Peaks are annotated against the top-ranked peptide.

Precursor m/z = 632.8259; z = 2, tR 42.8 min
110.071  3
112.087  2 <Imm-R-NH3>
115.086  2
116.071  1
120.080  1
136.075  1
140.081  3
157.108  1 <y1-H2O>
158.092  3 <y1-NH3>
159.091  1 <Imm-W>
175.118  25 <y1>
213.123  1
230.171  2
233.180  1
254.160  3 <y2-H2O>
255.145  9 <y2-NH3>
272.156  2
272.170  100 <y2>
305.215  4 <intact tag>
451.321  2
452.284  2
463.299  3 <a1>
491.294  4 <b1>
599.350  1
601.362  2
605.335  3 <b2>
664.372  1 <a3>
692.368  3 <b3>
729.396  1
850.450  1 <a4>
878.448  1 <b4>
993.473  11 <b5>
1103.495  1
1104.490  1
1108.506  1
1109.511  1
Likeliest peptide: [TMTpro]-WNSWDPR
Probability: 99%
Modified residues: a TMTpro tag on the N-terminus
Elemental formula: C52[13C]7H82N14[15N]2O15
Error: +4.1 ppm
Intensity explained: 85%
Cleavages seen: 6 of 6
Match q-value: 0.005
Protein's organism: Homo sapiens

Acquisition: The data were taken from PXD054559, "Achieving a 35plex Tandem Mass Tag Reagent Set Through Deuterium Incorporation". This sample is of Homo sapiens origin. Sample details: material: cells. Enzyme: trypsin. Fragmentation mode: HCD.